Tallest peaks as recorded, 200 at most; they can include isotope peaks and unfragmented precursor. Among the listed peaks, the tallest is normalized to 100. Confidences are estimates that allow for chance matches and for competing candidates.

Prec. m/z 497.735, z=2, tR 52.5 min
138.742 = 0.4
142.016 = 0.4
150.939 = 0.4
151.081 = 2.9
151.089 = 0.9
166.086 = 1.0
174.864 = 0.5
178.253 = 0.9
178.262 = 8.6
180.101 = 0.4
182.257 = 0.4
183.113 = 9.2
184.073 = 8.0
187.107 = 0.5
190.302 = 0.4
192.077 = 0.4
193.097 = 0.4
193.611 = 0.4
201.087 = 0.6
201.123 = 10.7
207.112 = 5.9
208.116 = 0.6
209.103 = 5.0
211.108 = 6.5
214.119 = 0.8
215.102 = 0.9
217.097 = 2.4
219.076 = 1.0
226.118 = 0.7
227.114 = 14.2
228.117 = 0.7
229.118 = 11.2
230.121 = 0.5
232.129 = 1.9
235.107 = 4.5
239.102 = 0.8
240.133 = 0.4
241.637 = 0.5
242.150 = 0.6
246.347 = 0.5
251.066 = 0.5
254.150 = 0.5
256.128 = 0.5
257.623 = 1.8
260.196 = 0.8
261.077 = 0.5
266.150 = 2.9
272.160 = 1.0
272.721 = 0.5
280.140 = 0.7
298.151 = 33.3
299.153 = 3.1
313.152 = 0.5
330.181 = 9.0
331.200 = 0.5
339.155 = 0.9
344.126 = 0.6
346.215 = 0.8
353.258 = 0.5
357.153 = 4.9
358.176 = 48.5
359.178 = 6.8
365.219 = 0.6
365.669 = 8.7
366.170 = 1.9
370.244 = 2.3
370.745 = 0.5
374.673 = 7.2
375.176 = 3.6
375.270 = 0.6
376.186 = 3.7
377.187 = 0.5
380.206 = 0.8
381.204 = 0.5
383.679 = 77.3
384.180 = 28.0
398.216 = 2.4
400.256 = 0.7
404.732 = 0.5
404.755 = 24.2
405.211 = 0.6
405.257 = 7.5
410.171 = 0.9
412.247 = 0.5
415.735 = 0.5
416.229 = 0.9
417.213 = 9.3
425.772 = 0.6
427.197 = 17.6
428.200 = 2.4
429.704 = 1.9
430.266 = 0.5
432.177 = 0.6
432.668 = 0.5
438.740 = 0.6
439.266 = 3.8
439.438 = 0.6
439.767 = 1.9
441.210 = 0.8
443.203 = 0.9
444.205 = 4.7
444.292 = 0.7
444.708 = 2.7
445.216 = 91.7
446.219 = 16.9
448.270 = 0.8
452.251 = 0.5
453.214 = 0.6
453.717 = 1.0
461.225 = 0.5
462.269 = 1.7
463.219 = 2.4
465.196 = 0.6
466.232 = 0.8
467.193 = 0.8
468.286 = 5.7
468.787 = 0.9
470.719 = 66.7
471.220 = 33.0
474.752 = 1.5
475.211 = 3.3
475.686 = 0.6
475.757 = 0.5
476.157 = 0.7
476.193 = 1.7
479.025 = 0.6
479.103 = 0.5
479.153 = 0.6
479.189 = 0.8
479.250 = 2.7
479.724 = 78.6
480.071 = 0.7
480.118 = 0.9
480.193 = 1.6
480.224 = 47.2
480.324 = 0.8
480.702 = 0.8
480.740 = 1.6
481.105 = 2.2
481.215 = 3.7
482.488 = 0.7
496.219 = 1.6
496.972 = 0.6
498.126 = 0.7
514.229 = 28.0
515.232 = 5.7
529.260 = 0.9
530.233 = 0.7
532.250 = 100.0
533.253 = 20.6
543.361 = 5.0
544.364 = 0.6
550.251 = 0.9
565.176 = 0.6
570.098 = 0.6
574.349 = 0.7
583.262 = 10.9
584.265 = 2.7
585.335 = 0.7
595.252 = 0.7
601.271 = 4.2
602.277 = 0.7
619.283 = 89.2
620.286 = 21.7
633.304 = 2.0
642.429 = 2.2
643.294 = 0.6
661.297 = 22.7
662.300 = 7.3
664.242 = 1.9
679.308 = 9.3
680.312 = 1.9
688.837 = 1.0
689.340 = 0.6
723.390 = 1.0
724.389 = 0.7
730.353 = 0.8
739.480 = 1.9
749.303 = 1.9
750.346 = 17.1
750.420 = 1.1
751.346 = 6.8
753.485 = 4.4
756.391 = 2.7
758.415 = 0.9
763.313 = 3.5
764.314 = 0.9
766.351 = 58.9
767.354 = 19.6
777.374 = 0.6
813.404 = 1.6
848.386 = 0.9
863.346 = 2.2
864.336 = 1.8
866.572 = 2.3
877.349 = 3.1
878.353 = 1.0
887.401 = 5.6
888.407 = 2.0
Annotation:
532.250,y5
445.216,y4
619.283,y6
383.679,y7++
766.351,y7
358.176,b3-H2O
298.151,y3
384.180,y7++ iso1
620.286,y6 iso1
533.253,y5 iso1
767.354,y7 iso1
750.346,b7-H2O
446.219,y4 iso1
227.114,y2
229.118,b2
201.123,a2
679.308,b6-H2O
374.673,y7-H2O++
359.178,b3-H2O iso1
751.346,b7-H2O iso1
211.108,b2-H2O
207.112,int. FS-CO
887.401,b8-H2O
209.103,y2-H2O
444.205,b8-H2O++
235.107,int. FS
601.271,y6-H2O
376.186,b3
375.176,y7-H2O++ iso1
299.153,y3 iso1
444.708,b8-H2O++ iso1
463.219,b4
217.097,int. FS-H2O
888.407,b8-H2O iso1
680.312,b6-H2O iso1
257.623,y5-H2O++
443.203,int. SFAH
550.251,b5
228.117,y2 iso1
602.277,y6-H2O iso1
280.140,y3-H2O
208.116,int. FS-CO iso1
453.214,b8++
377.187,b3 iso1
230.121,b2 iso1
Putative peptide: EVFSSFAHA
Conf.: very high
Other contenders: none
Elemental formula: C46H63N11O14
Monoisotopic mass: 993.4556 Da
Backbone bonds with an ion: 7 of 8
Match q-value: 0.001
Source protein: Protein O-GlcNAcase (OGA, O60502)
Protein positions: 186-194
Organism: Homo sapiens
Precursor neutral mass: 993.455 Da
Residues whose order the peaks leave open: E1-V2

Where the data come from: The sample under study is from Homo sapiens. Tissue lysed in CHAPS buffer; HLA-I (W6/32) and HLA-II (Tü39/L243) immunoaffinity purification, TFA elution, ultrafiltration; some ZipTip C18 desalted, others direct injection; label-free DDA on Orbitrap Fusion Lumos. Sample conditions: material: brain tumor tissue; clinical group: medulloblastoma; extract: HLA class I immunoprecipitation (W6/32). The peptides were analyzed without enzymatic digestion. Instrument: Orbitrap Fusion Lumos; fragmentation: CID.